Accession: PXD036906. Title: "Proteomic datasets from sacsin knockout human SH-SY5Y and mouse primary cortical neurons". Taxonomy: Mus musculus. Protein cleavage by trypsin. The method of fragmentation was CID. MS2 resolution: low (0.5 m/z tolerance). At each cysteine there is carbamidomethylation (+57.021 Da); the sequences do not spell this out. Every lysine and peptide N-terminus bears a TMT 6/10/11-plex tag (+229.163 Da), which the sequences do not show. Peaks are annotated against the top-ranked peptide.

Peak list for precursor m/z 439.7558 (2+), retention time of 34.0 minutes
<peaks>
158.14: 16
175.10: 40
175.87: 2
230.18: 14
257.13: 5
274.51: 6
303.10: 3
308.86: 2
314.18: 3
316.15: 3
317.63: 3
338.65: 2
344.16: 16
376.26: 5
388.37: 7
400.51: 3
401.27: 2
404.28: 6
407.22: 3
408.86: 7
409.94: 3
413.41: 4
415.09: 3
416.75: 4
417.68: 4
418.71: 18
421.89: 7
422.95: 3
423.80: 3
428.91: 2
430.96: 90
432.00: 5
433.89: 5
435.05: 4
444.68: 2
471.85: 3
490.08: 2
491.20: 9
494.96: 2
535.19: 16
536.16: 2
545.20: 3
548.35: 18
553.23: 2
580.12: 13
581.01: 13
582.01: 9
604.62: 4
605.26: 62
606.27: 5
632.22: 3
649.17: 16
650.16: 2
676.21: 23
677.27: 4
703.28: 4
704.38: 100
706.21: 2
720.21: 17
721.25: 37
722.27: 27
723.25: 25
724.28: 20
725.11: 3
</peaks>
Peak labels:
mz,ion
175.10,y1
535.19,y5
344.16,b2
491.20,b3
548.35,b4
605.26,b5
704.38,b6
158.14,y1-NH3
257.13,y2-NH3
314.18,y3-NH3
316.15,a2
430.96,precursor-H2O++
536.16,y5 isotope
606.27,b5 isotope
Candidates, best first:
1) GGFGGVR (0.85)
Chemical formula: C36[13C]4H64N11[15N]O10
Monoisotopic mass: 877.4973 Da
Mass error: -0.3 ppm
Protein: Uncharacterized protein (Spata17, Q8C600)
Location: 95-101
Species: Mus musculus
Neutral mass: 877.497 Da
Residues the ladder does not order: G1-G2